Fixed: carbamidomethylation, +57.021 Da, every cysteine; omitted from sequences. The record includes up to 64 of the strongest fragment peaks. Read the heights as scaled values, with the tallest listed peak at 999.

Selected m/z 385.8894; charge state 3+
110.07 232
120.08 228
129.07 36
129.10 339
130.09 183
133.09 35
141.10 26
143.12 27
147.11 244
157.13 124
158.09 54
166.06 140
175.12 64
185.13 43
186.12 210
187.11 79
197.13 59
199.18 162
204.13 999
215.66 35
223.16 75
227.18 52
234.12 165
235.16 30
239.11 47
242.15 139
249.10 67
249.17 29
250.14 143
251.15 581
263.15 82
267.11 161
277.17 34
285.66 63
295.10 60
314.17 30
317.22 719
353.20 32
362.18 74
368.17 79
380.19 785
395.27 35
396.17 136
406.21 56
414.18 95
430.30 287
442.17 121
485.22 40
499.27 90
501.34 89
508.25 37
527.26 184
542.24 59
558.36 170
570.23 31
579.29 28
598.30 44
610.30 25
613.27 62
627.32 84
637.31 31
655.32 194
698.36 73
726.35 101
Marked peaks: 147.11 [y1], 204.13 [y2], 317.22 [y3], 430.30 [y4], 215.66 [y4++], 501.34 [y5], 558.36 [y6], 251.15 [b2], 380.19 [b3], 527.26 [b4], 598.30 [b5], 655.32 [b6], 726.35 [b7], 129.10 [y1-H2O], 130.09 [y1-NH3], 186.12 [y2-H2O], 187.11 [y2-NH3], 362.18 [b3-H2O], 637.31 [b6-H2O], 223.16 [a2], 499.27 [a4], 627.32 [a6], 698.36 [a7], 129.07 [int(AG)], 157.13 [int(AL-CO)], 185.13 [int(AL)], 199.18 [int(LL-CO)], 227.18 [int(LL)], 239.11 [int(HE-CO)], 242.15 [int(GAL)], 249.10 [int(HE-H2O)], 267.11 [int(HE)], 396.17 [int(HEF-H2O)], 414.18 [int(HEF)], 485.22 [int(HEFA)], 110.07 [immonium H], 120.08 [immonium F]
Peptide matches: {"IHEFAGALLGK": 0.99}
PTMs: none | Precursor mass error: +1.4 ppm | Backbone bonds with an ion: 9 of 10 | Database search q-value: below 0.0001 | Protein match: Probable restriction system protein Mrr (mrr, I6Y9K2) | Position in protein: 230-240

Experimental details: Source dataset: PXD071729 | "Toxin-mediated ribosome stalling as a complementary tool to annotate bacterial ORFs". Organism(s): Mycobacterium tuberculosis H37Rv. Digest: trypsin. The data come from Orbitrap Eclipse.